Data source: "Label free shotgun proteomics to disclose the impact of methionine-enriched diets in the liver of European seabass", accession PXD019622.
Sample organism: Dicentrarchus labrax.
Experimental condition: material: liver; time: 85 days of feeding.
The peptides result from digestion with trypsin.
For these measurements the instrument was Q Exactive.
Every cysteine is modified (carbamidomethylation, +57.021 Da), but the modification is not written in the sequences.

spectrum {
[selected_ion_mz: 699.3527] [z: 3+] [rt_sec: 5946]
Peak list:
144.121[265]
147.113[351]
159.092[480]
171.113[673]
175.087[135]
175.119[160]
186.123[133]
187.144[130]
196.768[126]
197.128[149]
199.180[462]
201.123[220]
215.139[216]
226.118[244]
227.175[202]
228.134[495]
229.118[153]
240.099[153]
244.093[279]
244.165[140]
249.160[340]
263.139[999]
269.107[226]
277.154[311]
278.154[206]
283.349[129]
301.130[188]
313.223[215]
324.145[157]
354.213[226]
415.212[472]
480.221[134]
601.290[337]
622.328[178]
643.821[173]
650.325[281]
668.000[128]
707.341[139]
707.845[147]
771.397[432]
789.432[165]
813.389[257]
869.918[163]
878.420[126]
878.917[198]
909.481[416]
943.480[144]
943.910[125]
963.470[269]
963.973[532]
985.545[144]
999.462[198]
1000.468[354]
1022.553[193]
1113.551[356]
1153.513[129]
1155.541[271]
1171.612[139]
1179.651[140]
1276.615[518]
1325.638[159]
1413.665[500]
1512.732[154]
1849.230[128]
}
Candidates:
- GIGIENVHYLNDGLWHMK (99%)
Calculated mass: 2095.0309 Da | Backbone bonds with an ion: 13 of 17 | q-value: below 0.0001 | Organism: Dicentrarchus labrax
Matched peaks:
m/z 147.11: y1
m/z 278.15: y2
m/z 415.21: y3
m/z 601.29: y4
m/z 771.40: y6
m/z 1000.47: y8
m/z 1113.55: y9
m/z 1276.62: y10
m/z 1413.67: y11
m/z 707.34: y11 2+
m/z 1512.73: y12
m/z 878.42: y14 2+
m/z 963.47: y16 2+
m/z 171.11: b2
m/z 228.13: b3
m/z 1325.64: b12
m/z 480.22: internal-ENVH
m/z 159.09: imm W
m/z 707.85: y11 2+ M+1
m/z 878.92: y14 2+ M+1
m/z 963.97: y16 2+ M+1